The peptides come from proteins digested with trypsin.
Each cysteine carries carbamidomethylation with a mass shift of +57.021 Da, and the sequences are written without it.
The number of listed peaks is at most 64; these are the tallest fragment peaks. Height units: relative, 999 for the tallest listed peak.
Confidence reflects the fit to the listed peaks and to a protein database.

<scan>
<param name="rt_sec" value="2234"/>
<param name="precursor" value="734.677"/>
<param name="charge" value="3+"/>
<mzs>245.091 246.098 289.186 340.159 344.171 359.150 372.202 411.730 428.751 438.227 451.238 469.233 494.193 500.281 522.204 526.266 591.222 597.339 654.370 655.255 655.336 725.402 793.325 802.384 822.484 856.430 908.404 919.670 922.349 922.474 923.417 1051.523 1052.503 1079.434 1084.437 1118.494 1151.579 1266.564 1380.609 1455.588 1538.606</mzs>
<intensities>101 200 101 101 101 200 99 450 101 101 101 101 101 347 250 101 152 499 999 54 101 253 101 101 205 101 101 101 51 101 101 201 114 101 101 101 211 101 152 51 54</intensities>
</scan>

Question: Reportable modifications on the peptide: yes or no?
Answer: Yes, the peptide bears acetylation on the N-terminus.

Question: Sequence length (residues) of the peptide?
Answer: 23 residues in total.

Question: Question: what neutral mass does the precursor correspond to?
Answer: 2201.009 Da, calculated as (m/z − 1.00728) × 3.

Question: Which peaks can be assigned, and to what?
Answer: 289.186 [y3 +AAK], 500.281 [y6 +PGG], 597.339 [y7 +P], 654.370 [y8 +G], 725.402 [y9 +A], 822.484 [y10 +P], 411.730 [y10++], 1051.523 [y13 +DGG], 526.266 [y13++], 922.474 [y20++], 245.091 [b2 +[Acetyl]-AM], 359.150 [b3 +N], 522.204 [b4 +Y], 923.417 [b8], 1266.564 [b11 +EVD], 1380.609 [b13 +GG], 591.222 [b5-H2O], 246.098 [int. MN], 451.238 [int. PPGGAA]

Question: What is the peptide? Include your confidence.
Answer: [Acetyl]-AMNYSAKDEVDGGPAGPPGGAAK
Reliability: very strong, 99%